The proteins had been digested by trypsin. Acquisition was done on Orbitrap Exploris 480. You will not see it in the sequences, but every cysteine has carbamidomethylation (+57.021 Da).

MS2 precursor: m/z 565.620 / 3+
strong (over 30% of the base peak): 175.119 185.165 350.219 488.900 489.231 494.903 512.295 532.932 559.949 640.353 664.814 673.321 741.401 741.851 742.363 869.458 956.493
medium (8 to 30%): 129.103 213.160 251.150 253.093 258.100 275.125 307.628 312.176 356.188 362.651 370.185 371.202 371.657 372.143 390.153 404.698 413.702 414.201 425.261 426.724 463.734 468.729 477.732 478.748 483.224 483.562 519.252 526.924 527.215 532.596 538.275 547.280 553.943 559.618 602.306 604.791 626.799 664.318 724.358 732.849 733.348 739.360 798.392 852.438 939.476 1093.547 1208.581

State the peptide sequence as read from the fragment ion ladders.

Precursor m/z = 565.620, charge = 3+, neutral mass = 1693.838 Da.

The y-ion series, read from the C-terminus, with a start of 19.018 (water plus a proton):
y1 175.119: +156.101 = R
y2 312.176: +137.057 = H
y3 425.261: +113.085 = L/I
y4 512.295: +87.034 = S
y5 640.353: +128.058 = Q
y6 741.401: +101.048 = T
y7 869.458: +128.057 = Q
y8 956.493: +87.035 = S
y9 1093.547: +137.054 = H
y10 1208.581: +115.034 = D
Step from the final y ion to the whole peptide (MH+): 486.26 = a gap of unknown composition

For the b series, read from the N-terminus and start from a proton (1.007):
b2 213.160: +212.153 = possibly L/I + V (order not shown)
b3 350.219: +137.059 = H
b5 602.306: +252.087 = possibly D + H (order not shown)
b6 739.360: +137.054 = H

Joining the ladders at b 350.219 and y 1208.581: 137.05 = H

From these steps alone: <212.153>HHDHSQTQSLHR. Mass does not tell L from I, so L stands for either.

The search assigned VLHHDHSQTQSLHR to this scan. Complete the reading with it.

Gap 212.153 -> VL (212.152)
Its calculated mass is 1693.840 Da, and the precursor gives 1693.838.

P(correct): 99%
Assignments: 175.119: y1, 185.165: a2, 213.160: b2, 251.150: int LH, 253.093: int HD, 275.125: int HH, 312.176: y2, 350.219: b3, 370.185: b6++, 371.202: y6++, 390.153: int HHD, 404.698: b7-H2O++, 413.702: b7++, 425.261: y3, 426.724: y7-NH3++, 468.729: b8-H2O++, 477.732: b8++, 478.748: y8++, 494.903: y12+++, 512.295: y4, 519.252: b9-H2O++, 527.215: int HHDH, 532.596: y13+++, 532.932: y13+++ isotope, 538.275: y9-H2O++, 547.280: y9++, 559.618: p-H2O+++, 559.949: p-NH3+++, 602.306: b5, 604.791: y10++, 626.799: b11-H2O++, 640.353: y5, 664.318: y11-H2O++, 664.814: y11-NH3++, 673.321: y11++, 732.849: y12-H2O++, 733.348: y12-NH3++, 739.360: b6, 741.401: y6, 741.851: y12++, 798.392: y13++, 852.438: y7-NH3, 869.458: y7, 939.476: y8-NH3, 956.493: y8, 1093.547: y9, 1208.581: y10